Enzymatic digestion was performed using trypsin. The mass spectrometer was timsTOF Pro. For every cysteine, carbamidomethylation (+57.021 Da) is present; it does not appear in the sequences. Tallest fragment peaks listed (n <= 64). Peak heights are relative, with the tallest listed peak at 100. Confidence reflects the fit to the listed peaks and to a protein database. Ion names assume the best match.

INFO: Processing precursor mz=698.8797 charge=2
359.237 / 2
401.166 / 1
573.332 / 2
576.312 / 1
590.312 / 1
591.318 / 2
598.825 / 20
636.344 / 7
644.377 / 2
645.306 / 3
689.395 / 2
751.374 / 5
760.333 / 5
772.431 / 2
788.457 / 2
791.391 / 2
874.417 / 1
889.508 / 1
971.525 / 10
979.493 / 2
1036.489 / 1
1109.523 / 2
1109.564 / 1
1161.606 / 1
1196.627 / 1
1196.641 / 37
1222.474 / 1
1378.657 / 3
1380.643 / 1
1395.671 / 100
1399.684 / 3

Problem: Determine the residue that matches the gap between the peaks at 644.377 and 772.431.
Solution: The peaks are 128.054 apart, matching glutamine (Q) with residue mass 128.059.

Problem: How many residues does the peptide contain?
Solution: It has 13 residues.

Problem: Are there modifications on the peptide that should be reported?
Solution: No.

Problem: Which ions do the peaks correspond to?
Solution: y3 +LAR at 359.237, y5 +VD at 573.332, y6 +A at 644.377, y7 +Q at 772.431, y9 +AQ at 971.525, y11 +PQ at 1196.641, y11++ at 598.825, y11-NH3++ at 590.312

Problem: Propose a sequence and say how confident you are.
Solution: TVPQAQQAVDLAR - 99%
Probably co-isolated: MRELDDLYQGR, charge 2, m/z 698.34; its peaks: y5 at 636.344, b5 at 645.306, y6 at 751.374, b6 at 760.333